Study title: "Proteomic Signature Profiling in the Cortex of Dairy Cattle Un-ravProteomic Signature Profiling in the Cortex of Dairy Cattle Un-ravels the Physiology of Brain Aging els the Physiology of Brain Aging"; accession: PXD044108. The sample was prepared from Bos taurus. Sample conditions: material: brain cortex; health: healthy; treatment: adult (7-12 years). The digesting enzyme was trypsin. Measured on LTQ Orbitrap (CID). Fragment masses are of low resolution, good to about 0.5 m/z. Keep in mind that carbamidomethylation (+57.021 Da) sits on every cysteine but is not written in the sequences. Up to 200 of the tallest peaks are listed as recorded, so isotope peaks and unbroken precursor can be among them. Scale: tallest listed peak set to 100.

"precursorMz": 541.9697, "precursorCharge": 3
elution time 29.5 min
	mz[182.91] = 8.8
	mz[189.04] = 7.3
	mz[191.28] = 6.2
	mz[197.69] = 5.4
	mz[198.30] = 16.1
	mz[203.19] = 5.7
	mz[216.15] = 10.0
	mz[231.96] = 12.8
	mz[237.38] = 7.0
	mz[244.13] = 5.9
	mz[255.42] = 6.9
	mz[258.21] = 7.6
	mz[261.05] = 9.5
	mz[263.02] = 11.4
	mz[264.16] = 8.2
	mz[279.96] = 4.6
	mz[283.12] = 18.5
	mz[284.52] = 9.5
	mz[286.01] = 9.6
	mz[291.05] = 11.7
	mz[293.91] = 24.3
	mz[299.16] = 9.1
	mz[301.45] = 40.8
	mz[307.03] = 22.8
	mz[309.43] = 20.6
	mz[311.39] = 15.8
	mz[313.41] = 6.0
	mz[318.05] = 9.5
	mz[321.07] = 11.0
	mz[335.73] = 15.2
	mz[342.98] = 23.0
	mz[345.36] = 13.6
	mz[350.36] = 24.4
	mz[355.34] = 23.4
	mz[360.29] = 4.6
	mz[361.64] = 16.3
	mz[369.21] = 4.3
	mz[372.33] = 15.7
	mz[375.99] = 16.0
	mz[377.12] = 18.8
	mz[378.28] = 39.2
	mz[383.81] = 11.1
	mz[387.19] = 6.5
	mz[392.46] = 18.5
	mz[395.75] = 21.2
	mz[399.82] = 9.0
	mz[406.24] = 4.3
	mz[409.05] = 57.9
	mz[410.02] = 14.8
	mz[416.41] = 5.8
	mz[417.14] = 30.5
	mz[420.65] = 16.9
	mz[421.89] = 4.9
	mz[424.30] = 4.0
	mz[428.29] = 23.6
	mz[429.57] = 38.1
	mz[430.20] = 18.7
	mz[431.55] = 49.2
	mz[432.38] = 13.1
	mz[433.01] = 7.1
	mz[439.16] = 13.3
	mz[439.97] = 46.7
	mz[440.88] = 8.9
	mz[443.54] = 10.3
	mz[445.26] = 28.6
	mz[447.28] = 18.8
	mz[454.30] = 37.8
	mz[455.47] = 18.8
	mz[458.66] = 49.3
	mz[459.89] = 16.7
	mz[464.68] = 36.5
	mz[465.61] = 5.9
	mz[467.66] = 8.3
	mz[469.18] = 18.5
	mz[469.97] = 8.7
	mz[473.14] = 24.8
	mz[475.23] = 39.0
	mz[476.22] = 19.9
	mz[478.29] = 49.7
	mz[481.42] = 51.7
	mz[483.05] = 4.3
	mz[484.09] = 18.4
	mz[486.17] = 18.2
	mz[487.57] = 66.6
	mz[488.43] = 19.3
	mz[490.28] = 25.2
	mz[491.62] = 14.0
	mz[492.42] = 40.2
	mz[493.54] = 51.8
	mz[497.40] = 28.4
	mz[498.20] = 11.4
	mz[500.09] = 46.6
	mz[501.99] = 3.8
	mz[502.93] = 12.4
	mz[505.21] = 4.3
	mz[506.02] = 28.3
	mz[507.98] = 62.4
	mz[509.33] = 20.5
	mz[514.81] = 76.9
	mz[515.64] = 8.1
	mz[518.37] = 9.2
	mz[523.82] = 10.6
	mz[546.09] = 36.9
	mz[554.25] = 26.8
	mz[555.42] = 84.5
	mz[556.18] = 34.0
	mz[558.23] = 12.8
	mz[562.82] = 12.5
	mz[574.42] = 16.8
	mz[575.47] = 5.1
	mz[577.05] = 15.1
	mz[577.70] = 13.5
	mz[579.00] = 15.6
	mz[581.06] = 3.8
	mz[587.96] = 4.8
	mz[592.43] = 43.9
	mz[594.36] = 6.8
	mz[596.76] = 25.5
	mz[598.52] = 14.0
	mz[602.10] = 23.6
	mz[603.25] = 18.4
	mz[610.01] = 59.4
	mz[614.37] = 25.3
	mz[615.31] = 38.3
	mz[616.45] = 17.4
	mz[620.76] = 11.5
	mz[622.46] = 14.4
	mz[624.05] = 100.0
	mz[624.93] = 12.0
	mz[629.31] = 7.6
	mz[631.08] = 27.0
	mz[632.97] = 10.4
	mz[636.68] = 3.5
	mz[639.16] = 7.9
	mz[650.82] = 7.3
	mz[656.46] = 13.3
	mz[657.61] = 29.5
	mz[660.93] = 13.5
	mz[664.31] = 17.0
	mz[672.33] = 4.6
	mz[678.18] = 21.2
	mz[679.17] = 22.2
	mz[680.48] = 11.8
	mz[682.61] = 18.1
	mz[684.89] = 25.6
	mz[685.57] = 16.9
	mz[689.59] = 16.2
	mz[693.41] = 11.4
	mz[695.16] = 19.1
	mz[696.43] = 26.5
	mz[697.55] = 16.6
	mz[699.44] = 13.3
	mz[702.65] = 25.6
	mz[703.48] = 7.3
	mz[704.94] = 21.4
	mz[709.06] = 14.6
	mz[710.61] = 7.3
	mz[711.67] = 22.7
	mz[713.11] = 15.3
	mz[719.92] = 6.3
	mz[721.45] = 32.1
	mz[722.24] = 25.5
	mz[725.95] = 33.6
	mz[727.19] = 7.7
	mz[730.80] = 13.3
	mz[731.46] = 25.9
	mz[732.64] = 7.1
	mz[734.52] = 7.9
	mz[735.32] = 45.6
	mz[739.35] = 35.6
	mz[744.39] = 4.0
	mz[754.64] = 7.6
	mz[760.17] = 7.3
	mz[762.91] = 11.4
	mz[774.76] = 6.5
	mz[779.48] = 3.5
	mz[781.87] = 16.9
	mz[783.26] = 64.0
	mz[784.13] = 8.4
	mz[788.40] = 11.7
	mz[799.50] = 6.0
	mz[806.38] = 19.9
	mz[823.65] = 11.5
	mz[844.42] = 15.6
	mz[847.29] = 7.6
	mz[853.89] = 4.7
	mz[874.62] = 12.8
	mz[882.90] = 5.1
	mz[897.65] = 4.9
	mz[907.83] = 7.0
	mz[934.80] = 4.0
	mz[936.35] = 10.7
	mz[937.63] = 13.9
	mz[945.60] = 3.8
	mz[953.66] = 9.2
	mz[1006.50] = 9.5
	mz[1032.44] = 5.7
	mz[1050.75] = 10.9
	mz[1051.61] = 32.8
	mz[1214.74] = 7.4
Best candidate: RPRPTTVTTVHSGSK
Assignment confidence: 0.95
Elemental formula: C68H118N24O22
Calculated monoisotopic mass: 1622.8853 Da
Matched intensity: 13%
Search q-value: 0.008
Source protein: calcium/calmodulin-dependent protein kinase (CAMK1D, F1N063)
Taxon: Bos taurus
Observed mass: 1622.887 Da
Assigned peaks: 291.05 y(3) | 378.28 y(4) | 409.05 y(8)^2 | 458.66 y(9)^2 | 493.54 b(14)^3 | 506.02 b(9)^2 | 555.42 b(10)^2 | 614.37 y(6) | 624.05 b(11)^2 | 734.52 y(14)^2 | 739.35 b(14)^2 | 1214.74 y(12)